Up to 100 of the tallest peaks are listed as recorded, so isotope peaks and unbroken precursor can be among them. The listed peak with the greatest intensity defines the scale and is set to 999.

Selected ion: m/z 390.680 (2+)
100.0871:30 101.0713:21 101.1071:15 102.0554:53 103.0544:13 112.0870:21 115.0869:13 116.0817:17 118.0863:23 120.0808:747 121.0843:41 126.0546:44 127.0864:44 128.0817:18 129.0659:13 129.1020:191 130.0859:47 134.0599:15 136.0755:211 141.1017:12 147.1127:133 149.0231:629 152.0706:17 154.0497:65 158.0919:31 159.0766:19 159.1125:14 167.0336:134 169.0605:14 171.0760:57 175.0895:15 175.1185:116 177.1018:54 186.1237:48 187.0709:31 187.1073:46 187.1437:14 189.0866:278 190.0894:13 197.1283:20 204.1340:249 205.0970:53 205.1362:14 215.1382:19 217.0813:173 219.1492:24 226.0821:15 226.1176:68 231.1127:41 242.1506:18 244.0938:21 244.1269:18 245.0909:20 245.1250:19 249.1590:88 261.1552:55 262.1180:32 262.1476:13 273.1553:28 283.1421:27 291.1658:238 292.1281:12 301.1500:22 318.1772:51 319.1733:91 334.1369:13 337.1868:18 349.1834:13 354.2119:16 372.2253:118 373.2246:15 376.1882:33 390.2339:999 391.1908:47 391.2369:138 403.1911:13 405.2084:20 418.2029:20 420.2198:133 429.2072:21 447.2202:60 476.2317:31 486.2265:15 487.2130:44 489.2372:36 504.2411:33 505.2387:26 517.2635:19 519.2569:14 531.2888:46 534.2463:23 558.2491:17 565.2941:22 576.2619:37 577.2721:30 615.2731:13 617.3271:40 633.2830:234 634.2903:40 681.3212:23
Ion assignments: 101.1071 = imm. K, 102.0554 = imm. E, 120.0808 = imm. F, 121.0843 = imm. F M+1, 129.1020 = y1-H2O, 130.0859 = y1-NH3, 147.1127 = y1, 177.1018 = a2, 205.0970 = b2, 244.1269 = y2-NH3, 261.1552 = y2, 301.1500 = y3-NH3, 318.1772 = y3, 334.1369 = b3, 429.2072 = y4-H2O, 447.2202 = y4, 558.2491 = y5-H2O, 576.2619 = y5, 615.2731 = y6-H2O, 633.2830 = y6, 634.2903 = y6 M+1
Interpretation: FGEEGNK
Probability correct: 99%
Modified residues: none; Theoretical neutral mass: 779.3450 Da; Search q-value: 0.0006; Precursor neutral mass: 779.345 Da

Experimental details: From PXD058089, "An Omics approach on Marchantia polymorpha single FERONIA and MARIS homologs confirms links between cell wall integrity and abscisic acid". The material is from Marchantia polymorpha. The sample: run type: fraction series; material: thallus with rhizoids; pooled conditions: Tak-1, Tak-2, Mpfer-1, Mpmri-1; extract: strong cation exchange fractionation; fraction: SCX fraction 5. Proteins were digested with trypsin. The measurements used Q Exactive Plus as the mass spectrometer and HCD for fragmentation.